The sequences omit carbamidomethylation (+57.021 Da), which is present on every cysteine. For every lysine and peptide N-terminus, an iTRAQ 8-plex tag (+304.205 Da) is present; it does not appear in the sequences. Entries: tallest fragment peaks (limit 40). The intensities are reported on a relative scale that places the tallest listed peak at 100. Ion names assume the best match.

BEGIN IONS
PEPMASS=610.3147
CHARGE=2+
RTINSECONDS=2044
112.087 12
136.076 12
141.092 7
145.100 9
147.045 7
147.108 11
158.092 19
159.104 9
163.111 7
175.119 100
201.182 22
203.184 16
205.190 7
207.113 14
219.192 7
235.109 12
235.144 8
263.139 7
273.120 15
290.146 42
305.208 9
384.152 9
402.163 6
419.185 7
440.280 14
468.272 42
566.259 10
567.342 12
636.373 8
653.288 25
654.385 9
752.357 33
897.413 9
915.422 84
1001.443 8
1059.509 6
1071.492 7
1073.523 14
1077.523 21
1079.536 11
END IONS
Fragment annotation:
m/z 175.12: y(1)
m/z 290.15: y(2)
m/z 419.19: y(3)
m/z 566.26: y(4)
m/z 653.29: y(5)
m/z 752.36: y(6)
m/z 468.27: b(1)
m/z 567.34: b(2)
m/z 654.39: b(3)
m/z 158.09: y(1)-NH3
m/z 273.12: y(2)-NH3
m/z 402.16: y(3)-NH3
m/z 636.37: b(3)-H2O
m/z 440.28: a(1)
m/z 207.11: int SF-CO
m/z 235.11: int SF
m/z 112.09: immonium R-NH3
m/z 136.08: immonium Y
Interpretation: YVSFEDR
Probability correct: 0.99
Other possibilities: nothing close
Chemical formula: C48[13C]7H82N13[15N]O17
Calculated mass: 1218.6188 Da
Mass error: -3.2 ppm
Intensity explained: 57%
Measured neutral mass: 1218.615 Da

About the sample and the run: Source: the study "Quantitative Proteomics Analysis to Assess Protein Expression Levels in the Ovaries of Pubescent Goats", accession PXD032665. The sample was prepared from Capra hircus. Sample details: strain: Anhui white goat; material: ovary; itraq mix: prepubertal and pubertal ovaries. Digest: trypsin. The data come from Q Exactive HF.